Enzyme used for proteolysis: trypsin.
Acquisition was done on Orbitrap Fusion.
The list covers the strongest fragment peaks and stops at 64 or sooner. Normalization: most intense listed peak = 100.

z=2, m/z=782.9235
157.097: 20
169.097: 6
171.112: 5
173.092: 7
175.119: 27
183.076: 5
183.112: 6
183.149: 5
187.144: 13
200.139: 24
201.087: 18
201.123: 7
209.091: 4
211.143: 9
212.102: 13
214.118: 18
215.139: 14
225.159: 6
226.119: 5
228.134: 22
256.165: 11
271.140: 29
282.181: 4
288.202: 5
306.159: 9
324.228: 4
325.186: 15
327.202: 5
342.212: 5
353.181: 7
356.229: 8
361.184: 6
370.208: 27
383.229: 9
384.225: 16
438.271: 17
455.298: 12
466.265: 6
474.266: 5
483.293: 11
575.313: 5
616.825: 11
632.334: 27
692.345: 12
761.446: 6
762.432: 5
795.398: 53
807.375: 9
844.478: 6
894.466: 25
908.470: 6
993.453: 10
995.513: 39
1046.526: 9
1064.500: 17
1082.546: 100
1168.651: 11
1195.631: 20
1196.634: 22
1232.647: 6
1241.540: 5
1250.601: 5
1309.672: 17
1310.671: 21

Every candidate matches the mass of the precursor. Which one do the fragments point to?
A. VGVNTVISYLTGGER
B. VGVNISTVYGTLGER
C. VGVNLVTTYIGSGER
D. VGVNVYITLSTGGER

B; VGVNISTVYGTLGER. Counting the matched b and y ions gives 10 for A, 15 for B, 9 for C and 8 for D.

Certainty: high
Peak annotations:
  157.097 b2
  171.112 int(LG)
  175.119 y1
  183.112 int(IS-H2O)
  187.144 int(TL-CO)
  200.139 int(NI-CO)
  201.123 int(IS)
  214.118 int(VN)
  215.139 int(TL)
  228.134 int(NI)
  256.165 b3
  271.140 int(GVN)
  327.202 int(VNI)
  342.212 a4
  353.181 b4-NH3
  361.184 y3
  370.208 b4
  384.225 int(GVNI)
  455.298 a5
  466.265 b5-NH3
  474.266 y4
  483.293 b5
  575.313 y5
  632.334 y6
  795.398 y7
  894.466 y8
  995.513 y9
  1082.546 y10
  1195.631 y11
  1196.634 y11 13C
  1309.672 y12
  1310.671 y12 13C